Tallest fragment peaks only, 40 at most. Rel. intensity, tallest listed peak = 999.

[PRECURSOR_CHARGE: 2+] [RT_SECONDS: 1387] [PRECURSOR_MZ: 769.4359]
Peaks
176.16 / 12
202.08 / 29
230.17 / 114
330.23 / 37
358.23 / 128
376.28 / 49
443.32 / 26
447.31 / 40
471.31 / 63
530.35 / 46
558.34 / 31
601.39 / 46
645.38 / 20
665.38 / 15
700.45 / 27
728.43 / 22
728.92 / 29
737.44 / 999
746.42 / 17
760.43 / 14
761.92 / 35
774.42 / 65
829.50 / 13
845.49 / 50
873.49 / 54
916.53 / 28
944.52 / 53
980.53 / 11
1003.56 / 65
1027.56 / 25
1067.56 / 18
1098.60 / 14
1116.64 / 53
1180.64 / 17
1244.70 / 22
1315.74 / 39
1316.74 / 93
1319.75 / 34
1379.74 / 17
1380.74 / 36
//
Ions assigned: 376.28: y1 +K[+229.1629], 447.31: y2 +A, 665.38: y4 +AM[+15.9949], 980.53: y7 +SEV, 1067.56: y8 +S, 1180.64: y9 +I, 358.23: b1 +[+229.1629]-Q, 471.31: b2 +I, 558.34: b3 +S, 645.38: b4 +S, 774.42: b5 +E, 873.49: b6 +V, 944.52: b7 +A, 601.39: y4-CH4SO, 700.45: y5-CH4SO, 829.50: y6-CH4SO, 1003.56: y8-CH4SO, 1116.64: y9-CH4SO, 1027.56: b8-CH4SO, 1098.60: b9-CH4SO, 330.23: a1, 443.32: a2, 530.35: a3, 746.42: a5, 845.49: a6, 916.53: a7, 737.44: p-CH4SO++, 760.43: p-H2O++, 230.17: intact tag
Likeliest peptide: [+229.1629]-QISSEVAM[+15.9949]AK[+229.1629], probability 0.99
Error: -1.0 ppm | Bonds covered: 9 of 9 | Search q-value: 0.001 | Measured neutral mass: 1536.857 Da | Order not shown by the fragments: none

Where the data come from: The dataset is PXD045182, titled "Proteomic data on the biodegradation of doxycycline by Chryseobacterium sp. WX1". Origin (species): Chryseobacterium sp. P567. Conditions of this sample: strain: WX1; material: cells; time: 24 h; medium: doxycycline degradation medium. The peptides result from digestion with trypsin. Spectra were acquired by HCD fragmentation; the instrument was Orbitrap Exploris 480.